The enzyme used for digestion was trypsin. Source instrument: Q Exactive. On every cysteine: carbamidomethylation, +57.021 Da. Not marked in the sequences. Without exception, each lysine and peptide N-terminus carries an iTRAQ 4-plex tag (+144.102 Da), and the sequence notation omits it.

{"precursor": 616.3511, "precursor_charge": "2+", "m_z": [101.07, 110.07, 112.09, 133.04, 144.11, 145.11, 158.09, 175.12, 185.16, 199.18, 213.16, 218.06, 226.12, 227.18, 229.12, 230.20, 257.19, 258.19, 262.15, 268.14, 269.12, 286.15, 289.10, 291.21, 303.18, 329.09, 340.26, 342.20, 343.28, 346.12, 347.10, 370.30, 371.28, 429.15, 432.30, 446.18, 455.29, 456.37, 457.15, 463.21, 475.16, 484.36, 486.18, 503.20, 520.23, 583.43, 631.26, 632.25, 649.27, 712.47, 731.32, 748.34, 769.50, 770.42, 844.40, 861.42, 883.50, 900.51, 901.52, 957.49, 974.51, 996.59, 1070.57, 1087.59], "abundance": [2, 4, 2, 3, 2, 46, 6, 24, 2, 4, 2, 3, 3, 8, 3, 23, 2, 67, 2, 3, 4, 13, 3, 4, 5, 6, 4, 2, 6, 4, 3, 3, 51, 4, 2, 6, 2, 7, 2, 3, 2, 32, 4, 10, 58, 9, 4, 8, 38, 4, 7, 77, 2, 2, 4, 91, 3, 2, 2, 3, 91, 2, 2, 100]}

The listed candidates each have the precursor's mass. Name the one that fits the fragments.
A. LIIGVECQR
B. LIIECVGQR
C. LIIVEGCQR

C: LIIVEGCQR.

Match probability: 99%
What each peak is: 101.07 Q immonium, 112.09 R-NH3 immonium, 133.04 C(cam) immonium, 145.11 tag ion, 158.09 y1-NH3+, 175.12 y1+, 185.16 int IV-CO, 199.18 int II-CO, 213.16 int IV, 218.06 int GC, 227.18 int II, 229.12 int VE, 230.20 a1+, 258.19 b1+, 286.15 y2-NH3+, 289.10 int CQ, 303.18 y2+, 329.09 int EGC-H2O, 342.20 int IVE, 343.28 a2+, 346.12 int GCQ, 347.10 int EGC, 371.28 b2+, 446.18 y3-NH3+, 455.29 int IIVE, 456.37 a3+, 463.21 y3+, 475.16 int EGCQ, 484.36 b3+, 503.20 y4-NH3+, 520.23 y4+, 583.43 b4+, 631.26 y5-H2O+, 632.25 y5-NH3+, 649.27 y5+, 712.47 b5+, 731.32 y6-NH3+, 748.34 y6+, 769.50 b6+, 844.40 y7-NH3+, 861.42 y7+, 957.49 y8-NH3+, 974.51 y8+